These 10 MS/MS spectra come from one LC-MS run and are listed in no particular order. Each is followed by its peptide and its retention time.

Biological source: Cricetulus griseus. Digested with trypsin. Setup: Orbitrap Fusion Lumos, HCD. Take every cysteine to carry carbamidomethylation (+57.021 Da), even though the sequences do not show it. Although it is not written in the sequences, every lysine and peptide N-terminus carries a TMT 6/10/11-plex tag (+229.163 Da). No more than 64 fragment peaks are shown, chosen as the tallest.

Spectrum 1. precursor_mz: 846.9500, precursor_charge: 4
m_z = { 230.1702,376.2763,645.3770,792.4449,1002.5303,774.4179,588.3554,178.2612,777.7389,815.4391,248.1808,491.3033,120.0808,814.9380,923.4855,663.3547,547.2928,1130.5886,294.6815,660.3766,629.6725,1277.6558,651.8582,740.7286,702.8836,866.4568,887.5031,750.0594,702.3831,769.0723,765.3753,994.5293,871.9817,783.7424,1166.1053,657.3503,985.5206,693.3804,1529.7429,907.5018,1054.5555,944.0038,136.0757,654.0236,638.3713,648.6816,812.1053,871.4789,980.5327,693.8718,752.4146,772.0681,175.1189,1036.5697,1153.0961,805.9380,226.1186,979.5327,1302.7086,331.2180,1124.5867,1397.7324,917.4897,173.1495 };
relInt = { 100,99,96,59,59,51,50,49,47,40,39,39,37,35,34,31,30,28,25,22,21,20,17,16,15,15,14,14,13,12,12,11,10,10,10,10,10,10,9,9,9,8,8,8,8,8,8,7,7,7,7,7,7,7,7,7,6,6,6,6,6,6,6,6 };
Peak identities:
| m/z | ion |
|---|---|
| 120.0808 | immonium F |
| 136.0757 | immonium Y |
| 230.1702 | intact tag |
| 294.6815 | y3++ |
| 331.2180 | b1 |
| 376.2763 | y1 |
| 491.3033 | y2 |
| 547.2928 | b3 |
| 588.3554 | y3 |
| 629.6725 | b12+++ |
| 645.3770 | y4 |
| 660.3766 | b4 |
| 663.3547 | b13+++ |
| 750.0594 | b15+++ |
| 765.3753 | b11++ |
| 774.4179 | b5 |
| 783.7424 | b16+++ |
| 792.4449 | y5 |
| 887.5031 | b6 |
| 923.4855 | y6 |
| 944.0038 | b12++ |
| 994.5293 | b13++ |
| 1002.5303 | b7 |
| 1036.5697 | y7 |
| 1124.5867 | b15++ |
| 1130.5886 | b8 |
| 1166.1053 | b16-H2O++ |
| 1277.6558 | b9 |
| 1397.7324 | y10 |
| 1529.7429 | b11 |
Peptide call: TSELNLDQFHDKTPYTIMFGPDK
ID confidence: confident
Elution time: 67.7 minutes

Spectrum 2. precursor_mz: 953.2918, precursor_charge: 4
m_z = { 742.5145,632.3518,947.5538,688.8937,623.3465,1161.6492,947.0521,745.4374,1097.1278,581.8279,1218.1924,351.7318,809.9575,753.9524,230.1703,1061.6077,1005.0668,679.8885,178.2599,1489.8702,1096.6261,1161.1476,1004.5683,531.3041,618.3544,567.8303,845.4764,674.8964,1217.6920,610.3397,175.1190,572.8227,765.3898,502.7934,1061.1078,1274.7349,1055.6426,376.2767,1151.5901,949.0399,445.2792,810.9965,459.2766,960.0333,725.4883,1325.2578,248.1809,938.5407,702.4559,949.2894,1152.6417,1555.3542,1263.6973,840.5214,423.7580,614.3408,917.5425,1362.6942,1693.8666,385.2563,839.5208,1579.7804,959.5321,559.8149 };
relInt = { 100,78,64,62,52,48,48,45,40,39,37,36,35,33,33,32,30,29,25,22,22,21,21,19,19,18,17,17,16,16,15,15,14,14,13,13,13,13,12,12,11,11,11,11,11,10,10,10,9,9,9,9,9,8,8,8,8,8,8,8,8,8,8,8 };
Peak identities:
| m/z | ion |
|---|---|
| 175.1190 | y1 |
| 230.1703 | intact tag |
| 351.7318 | b2++ |
| 385.2563 | y3 |
| 423.7580 | b4++ |
| 459.2766 | b5++ |
| 502.7934 | b6++ |
| 531.3041 | b7++ |
| 572.8227 | b8-H2O++ |
| 581.8279 | b8++ |
| 623.3465 | b9-H2O++ |
| 632.3518 | b9++ |
| 679.8885 | b10-H2O++ |
| 688.8937 | b10++ |
| 702.4559 | b2 |
| 725.4883 | y4-NH3 |
| 742.5145 | y4 |
| 745.4374 | b11++ |
| 753.9524 | y11++ |
| 809.9575 | b12++ |
| 840.5214 | y5-NH3 |
| 845.4764 | b13++ |
| 917.5425 | b5 |
| 938.5407 | y14-NH3++ |
| 947.0521 | y14++ |
| 947.5538 | y14++ isotope |
| 949.0399 | precursor-NH3++++ |
| 949.2894 | precursor-NH3++++ isotope |
| 959.5321 | b15++ |
| 960.0333 | b15++ isotope |
| 1055.6426 | y7 |
| 1061.1078 | y16++ |
| 1061.6077 | b7 |
| 1096.6261 | y17++ |
| 1097.1278 | y17++ isotope |
| 1152.6417 | b18++ |
| 1161.1476 | y18++ |
| 1161.6492 | y18++ isotope |
| 1217.6920 | y19++ |
| 1218.1924 | y19++ isotope |
| 1263.6973 | b9 |
| 1489.8702 | b11 |
Peptide call: KDGSASGTTLLEALDCILPPTRPTDKPLR
ID confidence: confident
Elution time: 70.7 minutes

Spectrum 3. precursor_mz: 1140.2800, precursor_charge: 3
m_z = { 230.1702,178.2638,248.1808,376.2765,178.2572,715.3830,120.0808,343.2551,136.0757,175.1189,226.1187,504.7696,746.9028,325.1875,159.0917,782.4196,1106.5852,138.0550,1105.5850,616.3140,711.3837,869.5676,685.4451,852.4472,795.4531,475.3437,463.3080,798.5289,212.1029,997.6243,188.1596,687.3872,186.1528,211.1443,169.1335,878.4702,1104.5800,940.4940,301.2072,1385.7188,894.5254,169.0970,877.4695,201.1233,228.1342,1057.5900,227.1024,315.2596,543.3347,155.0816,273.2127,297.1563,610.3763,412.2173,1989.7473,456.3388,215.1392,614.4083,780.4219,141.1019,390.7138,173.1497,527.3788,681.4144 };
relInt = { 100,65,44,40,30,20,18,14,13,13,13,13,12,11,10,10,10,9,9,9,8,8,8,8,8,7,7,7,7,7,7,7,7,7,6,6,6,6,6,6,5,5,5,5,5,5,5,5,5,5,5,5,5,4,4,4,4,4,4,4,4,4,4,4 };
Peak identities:
| m/z | ion |
|---|---|
| 120.0808 | immonium F |
| 136.0757 | immonium Y |
| 230.1702 | intact tag |
| 315.2596 | a1 |
| 343.2551 | b1 |
| 376.2765 | y1 |
| 456.3388 | b2 |
| 463.3080 | y2 |
| 527.3788 | b3 |
| 610.3763 | y3 |
| 614.4083 | b4 |
| 681.4144 | y4 |
| 685.4451 | b5 |
| 795.4531 | y5 |
| 798.5289 | b6 |
| 852.4472 | b16-NH3++ |
| 869.5676 | b7 |
| 894.5254 | y6 |
| 997.6243 | b8 |
| 1057.5900 | y7 |
| 1385.7188 | y10 |
Peptide call: ILASALAQHNGDAAASLTVAEQYVNAFSK
ID confidence: confident
Elution time: 79.3 minutes

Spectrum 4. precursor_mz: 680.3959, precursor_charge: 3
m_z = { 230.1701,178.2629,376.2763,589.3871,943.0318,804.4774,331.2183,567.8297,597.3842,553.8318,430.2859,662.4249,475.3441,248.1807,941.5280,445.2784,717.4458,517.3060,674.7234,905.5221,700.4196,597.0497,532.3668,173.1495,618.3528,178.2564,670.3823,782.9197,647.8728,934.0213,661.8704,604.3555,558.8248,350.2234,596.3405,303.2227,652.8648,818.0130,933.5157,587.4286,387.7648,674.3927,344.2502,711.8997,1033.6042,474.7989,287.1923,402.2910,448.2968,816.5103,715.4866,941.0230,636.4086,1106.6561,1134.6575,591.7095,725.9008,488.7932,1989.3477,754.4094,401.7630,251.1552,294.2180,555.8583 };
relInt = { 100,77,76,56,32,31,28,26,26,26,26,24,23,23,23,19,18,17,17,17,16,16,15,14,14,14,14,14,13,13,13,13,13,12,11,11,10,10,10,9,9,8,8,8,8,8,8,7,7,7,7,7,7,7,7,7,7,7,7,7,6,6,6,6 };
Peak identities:
| m/z | ion |
|---|---|
| 230.1701 | intact tag |
| 294.2180 | b1++ |
| 376.2763 | y1 |
| 401.7630 | b3++ |
| 445.2784 | b4++ |
| 475.3441 | y2 |
| 488.7932 | b5++ |
| 517.3060 | b6++ |
| 532.3668 | y3 |
| 558.8248 | b7-H2O++ |
| 567.8297 | b7++ |
| 587.4286 | b1 |
| 589.3871 | y4 |
| 618.3528 | b8++ |
| 652.8648 | b9-H2O++ |
| 661.8704 | b9++ |
| 674.3927 | precursor-H2O+++ |
| 674.7234 | precursor-NH3+++ |
| 700.4196 | y5-NH3 |
| 715.4866 | b2 |
| 717.4458 | y5 |
| 725.9008 | b10++ |
| 754.4094 | b11++ |
| 782.9197 | b12++ |
| 804.4774 | y6 |
| 905.5221 | y7 |
| 1033.6042 | b6 |
| 1106.6561 | a7 |
| 1134.6575 | b7 |
Peptide call: KQSSSGTTSQGGVK
ID confidence: confident
Elution time: 24.5 minutes

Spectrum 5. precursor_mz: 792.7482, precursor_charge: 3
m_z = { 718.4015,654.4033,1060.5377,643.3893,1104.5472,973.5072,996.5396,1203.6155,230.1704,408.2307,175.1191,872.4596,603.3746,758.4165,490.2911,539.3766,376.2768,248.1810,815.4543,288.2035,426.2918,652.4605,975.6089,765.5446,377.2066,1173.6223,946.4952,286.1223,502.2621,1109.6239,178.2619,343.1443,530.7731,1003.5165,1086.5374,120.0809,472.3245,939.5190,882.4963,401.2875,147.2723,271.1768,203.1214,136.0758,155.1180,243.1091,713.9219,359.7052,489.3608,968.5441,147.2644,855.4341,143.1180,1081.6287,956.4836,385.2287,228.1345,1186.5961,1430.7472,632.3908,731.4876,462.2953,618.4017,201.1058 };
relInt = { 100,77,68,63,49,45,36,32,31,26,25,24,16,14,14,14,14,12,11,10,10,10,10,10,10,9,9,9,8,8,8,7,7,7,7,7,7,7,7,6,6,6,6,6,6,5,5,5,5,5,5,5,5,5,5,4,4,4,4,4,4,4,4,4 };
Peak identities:
| m/z | ion |
|---|---|
| 175.1191 | y1 |
| 228.1345 | int GGI |
| 230.1704 | intact tag |
| 243.1091 | int GNA |
| 271.1768 | y2-NH3 |
| 286.1223 | int PMG |
| 288.2035 | y2 |
| 343.1443 | int PMGG |
| 377.2066 | b1 |
| 401.2875 | y3 |
| 426.2918 | b2-CH4SO |
| 462.2953 | a2 |
| 472.3245 | y4 |
| 490.2911 | b2 |
| 539.3766 | b3-CH4SO |
| 603.3746 | b3 |
| 643.3893 | y6 |
| 654.4033 | b4-CH4SO |
| 718.4015 | b4 |
| 758.4165 | y7 |
| 815.4543 | b5 |
| 855.4341 | y8-NH3 |
| 872.4596 | y8 |
| 882.4963 | b6-CH4SO |
| 939.5190 | b7-CH4SO |
| 946.4952 | b6 |
| 956.4836 | y9-NH3 |
| 973.5072 | y9 |
| 996.5396 | b8-CH4SO |
| 1003.5165 | b7 |
| 1060.5377 | b8 |
| 1086.5374 | y10-H2O |
| 1104.5472 | y10 |
| 1109.6239 | b9-CH4SO |
| 1173.6223 | b9 |
| 1186.5961 | y11-NH3 |
| 1203.6155 | y11 |
| 1430.7472 | y14 |
Peptide call: M[Oxidation]LLDPMGGIVMTNDGNAILR
ID confidence: confident
Elution time: 71.7 minutes

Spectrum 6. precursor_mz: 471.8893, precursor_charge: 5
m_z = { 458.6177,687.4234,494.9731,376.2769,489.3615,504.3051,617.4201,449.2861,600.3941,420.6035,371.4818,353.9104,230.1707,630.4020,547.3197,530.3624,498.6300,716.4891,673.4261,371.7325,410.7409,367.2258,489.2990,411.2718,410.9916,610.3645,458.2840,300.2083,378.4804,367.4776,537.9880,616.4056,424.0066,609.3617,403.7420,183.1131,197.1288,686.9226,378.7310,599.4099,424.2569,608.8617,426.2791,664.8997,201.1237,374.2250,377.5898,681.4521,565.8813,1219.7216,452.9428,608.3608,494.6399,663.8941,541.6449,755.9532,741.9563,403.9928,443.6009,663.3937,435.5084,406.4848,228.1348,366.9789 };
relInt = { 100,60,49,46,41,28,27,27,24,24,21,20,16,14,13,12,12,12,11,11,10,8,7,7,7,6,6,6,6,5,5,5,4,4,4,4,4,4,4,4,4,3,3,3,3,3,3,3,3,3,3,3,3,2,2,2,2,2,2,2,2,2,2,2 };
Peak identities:
| m/z | ion |
|---|---|
| 228.1348 | int VQ |
| 230.1707 | intact tag |
| 353.9104 | b3+++ |
| 376.2769 | y1 |
| 377.5898 | b4+++ |
| 420.6035 | b5+++ |
| 458.6177 | b6+++ |
| 489.3615 | y2 |
| 504.3051 | b7+++ |
| 530.3624 | b3++ |
| 547.3197 | b8+++ |
| 565.8813 | b4++ |
| 599.4099 | y3-H2O |
| 600.3941 | y3-NH3 |
| 617.4201 | y3 |
| 630.4020 | b5++ |
| 687.4234 | b6++ |
| 716.4891 | y4 |
| 755.9532 | b7++ |
Peptide call: KKDAENHEVQLK
ID confidence: confident
Elution time: 33.6 minutes

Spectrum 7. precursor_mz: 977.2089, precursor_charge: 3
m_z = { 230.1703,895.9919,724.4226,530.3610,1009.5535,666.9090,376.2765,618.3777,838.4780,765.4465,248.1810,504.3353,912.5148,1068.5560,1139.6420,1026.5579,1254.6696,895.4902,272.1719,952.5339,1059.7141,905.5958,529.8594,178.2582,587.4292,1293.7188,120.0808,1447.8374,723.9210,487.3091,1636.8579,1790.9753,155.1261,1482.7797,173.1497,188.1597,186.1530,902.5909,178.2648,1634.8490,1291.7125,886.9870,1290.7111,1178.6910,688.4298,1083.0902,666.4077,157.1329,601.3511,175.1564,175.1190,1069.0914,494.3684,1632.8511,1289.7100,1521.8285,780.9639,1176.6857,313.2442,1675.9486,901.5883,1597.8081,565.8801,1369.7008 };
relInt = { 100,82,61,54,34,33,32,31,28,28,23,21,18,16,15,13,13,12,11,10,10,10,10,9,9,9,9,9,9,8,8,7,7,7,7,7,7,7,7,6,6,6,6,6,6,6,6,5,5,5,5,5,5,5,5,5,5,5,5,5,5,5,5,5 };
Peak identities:
| m/z | ion |
|---|---|
| 120.0808 | immonium F |
| 230.1703 | intact tag |
| 376.2765 | y1 |
| 487.3091 | y2-NH3 |
| 504.3353 | y2 |
| 530.3610 | b3++ |
| 565.8801 | b4++ |
| 587.4292 | b1 |
| 601.3511 | y3-NH3 |
| 618.3777 | y3 |
| 666.9090 | b6++ |
| 724.4226 | b7++ |
| 765.4465 | y4 |
| 780.9639 | b8++ |
| 838.4780 | b9++ |
| 886.9870 | b10-H2O++ |
| 895.4902 | y5-NH3 |
| 895.9919 | b10++ |
| 912.5148 | y5 |
| 952.5339 | b11++ |
| 1009.5535 | b12++ |
| 1026.5579 | y6 |
| 1059.7141 | b3 |
| 1083.0902 | b13++ |
| 1139.6420 | y7 |
| 1254.6696 | y8 |
| 1369.7008 | y9 |
| 1447.8374 | b7 |
| 1482.7797 | y10 |
| 1597.8081 | y11 |
| 1675.9486 | b9 |
| 1790.9753 | b10 |
Peptide call: KKDASDDLDDLNFFNQK
ID confidence: confident
Elution time: 61.9 minutes

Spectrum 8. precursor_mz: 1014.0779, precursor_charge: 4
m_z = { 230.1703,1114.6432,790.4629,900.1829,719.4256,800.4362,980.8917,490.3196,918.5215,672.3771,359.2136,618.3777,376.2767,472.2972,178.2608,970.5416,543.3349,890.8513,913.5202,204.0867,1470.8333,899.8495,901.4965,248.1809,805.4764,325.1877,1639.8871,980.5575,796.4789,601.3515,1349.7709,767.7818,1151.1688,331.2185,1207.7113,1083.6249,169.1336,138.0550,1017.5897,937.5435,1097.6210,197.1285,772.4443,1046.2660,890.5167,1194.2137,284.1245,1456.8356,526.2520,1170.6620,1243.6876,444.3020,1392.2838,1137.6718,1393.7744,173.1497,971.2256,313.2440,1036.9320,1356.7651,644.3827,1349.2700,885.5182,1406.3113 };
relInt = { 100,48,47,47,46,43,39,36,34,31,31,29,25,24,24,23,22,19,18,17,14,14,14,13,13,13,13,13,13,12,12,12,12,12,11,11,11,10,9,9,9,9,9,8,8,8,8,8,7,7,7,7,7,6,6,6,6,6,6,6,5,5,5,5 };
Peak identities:
| m/z | ion |
|---|---|
| 169.1336 | int PV-CO |
| 197.1285 | int PV |
| 230.1703 | intact tag |
| 284.1245 | int PGE |
| 325.1877 | int PVQ |
| 331.2185 | a1 |
| 359.2136 | b1 |
| 376.2767 | y1 |
| 444.3020 | a2 |
| 472.2972 | b2 |
| 490.3196 | y2 |
| 526.2520 | int PGELE |
| 543.3349 | b3 |
| 601.3515 | y3-NH3 |
| 618.3777 | y3 |
| 644.3827 | a4 |
| 672.3771 | b4 |
| 719.4256 | y4 |
| 767.7818 | b15+++ |
| 772.4443 | a5 |
| 790.4629 | y5 |
| 800.4362 | b5 |
| 805.4764 | b16+++ |
| 899.8495 | b19+++ |
| 901.4965 | y6-NH3 |
| 913.5202 | b6 |
| 918.5215 | y6 |
| 937.5435 | b20+++ |
| 970.5416 | b7 |
| 980.5575 | b21+++ |
| 980.8917 | b21+++ isotope |
| 1017.5897 | y7 |
| 1083.6249 | b8 |
| 1097.6210 | y8-NH3 |
| 1114.6432 | y8 |
| 1151.1688 | b15++ |
| 1170.6620 | b9 |
| 1207.7113 | b16++ |
| 1243.6876 | y9 |
| 1349.2700 | b19++ |
| 1349.7709 | b19++ isotope |
| 1356.7651 | y10 |
| 1639.8871 | y13 |
Peptide call: ELAEQLGLSTGEKEKLPGELEPVQATQNK
ID confidence: confident
Elution time: 62.0 minutes

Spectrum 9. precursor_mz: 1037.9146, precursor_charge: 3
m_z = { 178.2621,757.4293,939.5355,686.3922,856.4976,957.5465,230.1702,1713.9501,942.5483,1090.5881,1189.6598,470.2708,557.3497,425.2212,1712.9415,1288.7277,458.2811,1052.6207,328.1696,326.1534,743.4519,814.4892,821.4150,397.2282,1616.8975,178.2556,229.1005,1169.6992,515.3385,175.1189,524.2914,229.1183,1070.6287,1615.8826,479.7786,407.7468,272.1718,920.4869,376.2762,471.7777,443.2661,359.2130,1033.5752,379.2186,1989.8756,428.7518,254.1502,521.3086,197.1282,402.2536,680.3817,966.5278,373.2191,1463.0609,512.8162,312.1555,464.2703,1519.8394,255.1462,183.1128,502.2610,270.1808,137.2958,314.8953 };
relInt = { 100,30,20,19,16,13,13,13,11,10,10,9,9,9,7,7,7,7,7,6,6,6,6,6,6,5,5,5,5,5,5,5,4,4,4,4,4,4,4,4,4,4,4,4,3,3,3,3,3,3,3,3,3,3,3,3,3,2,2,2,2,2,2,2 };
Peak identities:
| m/z | ion |
|---|---|
| 175.1189 | y1 |
| 229.1005 | int PM |
| 229.1183 | int VE |
| 230.1702 | intact tag |
| 255.1462 | y2-NH3 |
| 270.1808 | int VGI |
| 272.1718 | y2 |
| 326.1534 | int PPM |
| 328.1696 | int PMV |
| 359.2130 | b1 |
| 373.2191 | y3 |
| 425.2212 | int PPMV |
| 458.2811 | b2 |
| 502.2610 | y4 |
| 524.2914 | int PPMVV |
| 557.3497 | b3 |
| 686.3922 | b4 |
| 757.4293 | b5 |
| 821.4150 | y7 |
| 856.4976 | b6 |
| 920.4869 | y8 |
| 939.5355 | b7-H2O |
| 957.5465 | b7 |
| 1033.5752 | y9 |
| 1052.6207 | b8-H2O |
| 1070.6287 | b8 |
| 1090.5881 | y10 |
| 1169.6992 | b9 |
| 1189.6598 | y11 |
| 1288.7277 | y12 |
| 1615.8826 | y15 |
| 1616.8975 | y15 isotope |
| 1712.9415 | y16 |
| 1713.9501 | y16 isotope |
Peptide call: EVVEAVTIVETPPMVVVGIVGYVETPR
ID confidence: confident
Elution time: 84.1 minutes

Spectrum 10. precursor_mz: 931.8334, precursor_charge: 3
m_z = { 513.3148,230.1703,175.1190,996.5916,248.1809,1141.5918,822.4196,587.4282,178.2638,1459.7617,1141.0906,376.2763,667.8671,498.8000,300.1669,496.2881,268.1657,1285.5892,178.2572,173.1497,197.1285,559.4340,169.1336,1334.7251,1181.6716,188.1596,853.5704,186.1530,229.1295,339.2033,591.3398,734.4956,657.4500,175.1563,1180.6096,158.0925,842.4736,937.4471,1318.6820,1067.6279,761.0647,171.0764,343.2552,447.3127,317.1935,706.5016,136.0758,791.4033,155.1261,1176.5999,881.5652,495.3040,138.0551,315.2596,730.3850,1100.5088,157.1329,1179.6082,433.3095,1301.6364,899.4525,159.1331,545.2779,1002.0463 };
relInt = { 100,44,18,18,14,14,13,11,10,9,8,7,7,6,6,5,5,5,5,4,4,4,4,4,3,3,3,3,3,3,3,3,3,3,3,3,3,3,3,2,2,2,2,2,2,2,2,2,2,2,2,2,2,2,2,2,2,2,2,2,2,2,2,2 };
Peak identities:
| m/z | ion |
|---|---|
| 136.0758 | immonium Y |
| 158.0925 | y1-NH3 |
| 169.1336 | int PV-CO |
| 175.1190 | y1 |
| 197.1285 | int PV |
| 229.1295 | y2-NH3 |
| 230.1703 | intact tag |
| 268.1657 | int PVA |
| 300.1669 | y3-NH3 |
| 317.1935 | y3 |
| 339.2033 | int PVAA |
| 496.2881 | y5-NH3 |
| 498.8000 | b4++ |
| 513.3148 | y5 |
| 559.4340 | a1 |
| 587.4282 | b1 |
| 591.3398 | b6++ |
| 667.8671 | y10++ |
| 706.5016 | a2 |
| 730.3850 | b8++ |
| 734.4956 | b2 |
| 791.4033 | y7 |
| 853.5704 | a3 |
| 881.5652 | b3 |
| 899.4525 | y14++ |
| 996.5916 | b4 |
| 1002.0463 | b11++ |
| 1067.6279 | b5 |
| 1141.0906 | b13++ |
| 1141.5918 | b13++ isotope |
| 1180.6096 | b14-H2O++ |
| 1181.6716 | b6 |
| 1334.7251 | y10 |
| 1459.7617 | b8 |
Peptide call: KFFDANYDGKEYDPVAAR
ID confidence: confident
Elution time: 56.5 minutes